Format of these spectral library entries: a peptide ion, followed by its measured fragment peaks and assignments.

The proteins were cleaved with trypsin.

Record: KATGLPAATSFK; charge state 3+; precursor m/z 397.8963
(721.386,6) y7
(694.390,9)
(624.336,17) y6
(611.321,15)
(593.319,4)
(581.304,5)
(580.309,12)
(579.313,4)
(553.296,16) y5
(547.325,16)
(498.236,18)
(482.259,6) y4
(471.292,32) b5
(466.698,5)
(444.684,6)
(435.270,6)
(431.677,7)
(392.194,9)
(381.214,7) y3
(380.186,5)
(361.198,24) y7(2+)
(358.209,11) b4
(354.690,38)
(351.168,5)
(331.234,4)
(322.693,8)
(322.186,5)
(294.181,8) y2
(249.159,7)
(240.134,8) internal PAA
(219.149,8)
(218.150,7)
(207.113,8)
(204.133,5)
(201.123,6)
(200.139,5) b2
(199.180,4)
(187.144,6)
(186.124,13)
(185.092,12)
(183.149,6)
(175.120,12)
(173.129,12)
(173.092,4)
(170.105,5)
(169.097,6)
(157.133,5)
(157.097,20)
(147.113,36) y1
(143.118,8)
(142.110,13)
(141.102,9)
(136.076,41)
(130.086,17) y1-NH3
(129.102,60) y1-H2O
(120.081,32) immonium F
(110.071,7)
(104.053,8)
(102.055,6)
(101.071,7)
(88.040,7)
(86.097,100) immonium L/I
(84.081,44) immonium K-NH3
(84.045,5)
Est. probability: 99%

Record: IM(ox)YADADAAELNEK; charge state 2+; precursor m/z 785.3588
(1365.612,4)
(1309.589,77) y12
(1168.510,8)
(1146.526,36) y11
(1090.495,9)
(1087.469,5)
(1075.491,37) y10
(960.461,29) y9
(895.394,5)
(889.428,23) y8
(877.412,4)
(875.432,8)
(775.848,94)
(775.352,49)
(774.403,20) y7
(767.335,21)
(766.832,15)
(766.349,4)
(762.346,16)
(754.820,4)
(754.338,15)
(753.370,22)
(746.318,5)
(739.345,12)
(703.369,17)
(696.820,4)
(653.833,4)
(632.322,12) y5
(514.276,4)
(503.283,20) y4
(424.190,25) b3
(390.198,23) y3
(382.142,10) internal M(ox)YA
(319.106,5)
(314.208,7)
(311.171,5)
(311.105,9)
(289.094,5)
(283.110,11)
(267.134,10)
(261.127,85) b2
(244.100,18)
(242.150,8)
(228.134,11)
(214.155,9)
(201.123,29)
(197.129,25) b2-CH4SO
(186.124,13)
(186.088,4)
(180.102,100)
(175.119,29)
(173.128,31)
(169.134,16)
(166.086,13)
(159.076,8)
(158.092,10)
(147.113,18) y1
(141.066,5)
(136.076,20) immonium Y
(133.043,13)
(130.086,10) y1-NH3
(129.102,45) y1-H2O
(120.081,17)
(110.072,14)
Est. probability: 99%